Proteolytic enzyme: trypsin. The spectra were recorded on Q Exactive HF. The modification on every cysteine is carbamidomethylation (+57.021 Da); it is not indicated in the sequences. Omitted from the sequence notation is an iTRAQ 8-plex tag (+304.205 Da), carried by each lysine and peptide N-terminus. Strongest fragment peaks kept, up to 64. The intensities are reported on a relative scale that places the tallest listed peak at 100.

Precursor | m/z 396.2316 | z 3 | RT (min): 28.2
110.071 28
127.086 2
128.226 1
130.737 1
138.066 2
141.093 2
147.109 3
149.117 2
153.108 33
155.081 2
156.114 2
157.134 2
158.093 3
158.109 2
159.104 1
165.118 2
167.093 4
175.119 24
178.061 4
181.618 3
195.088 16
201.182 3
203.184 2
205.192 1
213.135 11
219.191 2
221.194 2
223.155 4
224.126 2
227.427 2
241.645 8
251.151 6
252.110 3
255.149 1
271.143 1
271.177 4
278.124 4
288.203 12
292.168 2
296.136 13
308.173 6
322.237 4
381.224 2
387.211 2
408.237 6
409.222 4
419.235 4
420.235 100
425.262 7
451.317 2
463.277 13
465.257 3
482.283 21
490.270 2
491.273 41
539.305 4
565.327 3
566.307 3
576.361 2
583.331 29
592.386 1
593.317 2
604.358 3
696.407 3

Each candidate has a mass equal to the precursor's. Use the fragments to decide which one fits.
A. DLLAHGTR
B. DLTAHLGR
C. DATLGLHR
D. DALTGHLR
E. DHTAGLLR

The answer is DALTGHLR, option D. The matched b and y ions number 3 for A, 4 for B, 8 for C, 12 for D and 3 for E.

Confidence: 0.99
Annotated peaks:
mz,ion
110.071,imm(H)
158.093,y1-NH3+
167.093,int(GH-CO)
175.119,y1+
195.088,int(GH)
213.135,y3++
223.155,int(HL-CO)
241.645,y4++
251.151,int(HL)
271.177,y2-NH3+
278.124,int(TGH-H2O)
288.203,y2+
292.168,y5++
296.136,int(TGH)
308.173,int(GHL)
408.237,y3-NH3+
420.235,b1+
425.262,y3+
463.277,a2+
465.257,y4-NH3+
482.283,y4+
491.273,b2+
565.327,y5-H2O+
566.307,y5-NH3+
576.361,a3+
583.331,y5+
604.358,b3+
696.407,y6+